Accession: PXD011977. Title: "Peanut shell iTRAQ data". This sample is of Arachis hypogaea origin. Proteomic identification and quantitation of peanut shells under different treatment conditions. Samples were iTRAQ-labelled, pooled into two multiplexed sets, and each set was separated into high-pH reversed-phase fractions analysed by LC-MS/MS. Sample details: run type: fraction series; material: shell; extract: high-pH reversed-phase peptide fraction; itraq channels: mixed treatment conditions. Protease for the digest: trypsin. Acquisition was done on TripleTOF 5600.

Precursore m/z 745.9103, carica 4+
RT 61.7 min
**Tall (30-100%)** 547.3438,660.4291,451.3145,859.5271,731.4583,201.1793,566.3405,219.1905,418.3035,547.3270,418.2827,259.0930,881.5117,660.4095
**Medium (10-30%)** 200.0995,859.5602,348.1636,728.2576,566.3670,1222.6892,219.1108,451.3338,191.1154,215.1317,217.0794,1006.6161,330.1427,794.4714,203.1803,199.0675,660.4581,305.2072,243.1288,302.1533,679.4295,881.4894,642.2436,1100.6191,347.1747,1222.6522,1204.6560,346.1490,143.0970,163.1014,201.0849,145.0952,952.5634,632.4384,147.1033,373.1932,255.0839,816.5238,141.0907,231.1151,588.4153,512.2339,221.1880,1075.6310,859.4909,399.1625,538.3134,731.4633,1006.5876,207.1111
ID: [+304.2054]-LELAQFSELEAFAQFASDLDK[+304.2054]
Assignment confidence: 99%
Other candidates: none
PTMs: an iTRAQ 8-plex tag on the N-terminus and an iTRAQ 8-plex tag on K21 | Formula: C122[13C]14H210N30[15N]2O42 | Precursor mass error: +14.4 ppm | Matched intensity: 39% | Bonds covered: 12 of 20 | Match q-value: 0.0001
Fragment matches:
451.3145	y1
566.3405	y2
679.4295	y3
794.4714	y4
881.4894	y5
418.3035	b1
547.3438	b2
660.4291	b3
731.4583	b4
859.5271	b5
1006.5876	b6
1222.6522	b8
1204.6560	b8-H2O
632.4384	a3
347.1747	internal-AQF